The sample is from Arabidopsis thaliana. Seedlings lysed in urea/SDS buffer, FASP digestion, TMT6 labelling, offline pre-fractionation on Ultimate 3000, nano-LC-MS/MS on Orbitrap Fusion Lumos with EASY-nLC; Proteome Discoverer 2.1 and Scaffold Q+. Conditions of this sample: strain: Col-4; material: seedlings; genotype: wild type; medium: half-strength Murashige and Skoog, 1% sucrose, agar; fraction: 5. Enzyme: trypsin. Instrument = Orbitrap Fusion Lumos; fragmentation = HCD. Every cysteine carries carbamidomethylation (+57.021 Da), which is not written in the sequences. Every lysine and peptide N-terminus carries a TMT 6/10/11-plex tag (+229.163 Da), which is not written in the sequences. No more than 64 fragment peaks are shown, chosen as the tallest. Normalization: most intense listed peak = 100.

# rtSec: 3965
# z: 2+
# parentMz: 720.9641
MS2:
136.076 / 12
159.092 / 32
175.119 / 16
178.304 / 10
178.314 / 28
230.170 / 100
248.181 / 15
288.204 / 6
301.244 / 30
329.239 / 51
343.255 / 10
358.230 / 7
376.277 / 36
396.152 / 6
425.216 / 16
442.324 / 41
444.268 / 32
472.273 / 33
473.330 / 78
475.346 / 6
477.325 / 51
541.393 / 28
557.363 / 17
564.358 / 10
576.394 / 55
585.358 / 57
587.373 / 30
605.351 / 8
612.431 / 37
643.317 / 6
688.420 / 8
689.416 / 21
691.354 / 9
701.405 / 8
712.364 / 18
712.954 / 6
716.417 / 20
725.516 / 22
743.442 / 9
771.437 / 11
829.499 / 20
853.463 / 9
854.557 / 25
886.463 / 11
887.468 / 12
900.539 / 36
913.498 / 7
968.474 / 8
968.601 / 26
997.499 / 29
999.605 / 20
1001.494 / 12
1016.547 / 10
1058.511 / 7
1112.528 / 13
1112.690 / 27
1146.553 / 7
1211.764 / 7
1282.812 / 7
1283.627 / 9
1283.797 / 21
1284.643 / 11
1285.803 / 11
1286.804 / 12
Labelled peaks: 376.277 (y1 +K), 473.330 (y2 +P), 587.373 (y3 +N), 716.417 (y4 +E), 829.499 (y5 +I), 900.539 (y6 +A), 999.605 (y7 +V), 1112.690 (y8 +I), 329.239 (b1 +V), 442.324 (b2 +I), 541.393 (b3 +V), 612.431 (b4 +A), 725.516 (b5 +I), 854.557 (b6 +E), 968.601 (b7 +N), 301.244 (a1), 230.170 (whole tag)
Match: VIVAIENPK
Estimated probability: 0.99
Not ruled out: none found
Modifications: only the fixed ones
Chemical formula: C61[13C]8H119N13[15N]2O17
Calculated monoisotopic mass: 1439.9117 Da
Matched intensity: 46%
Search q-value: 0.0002
Measured neutral mass: 1439.914 Da
Residues the ladder does not order: none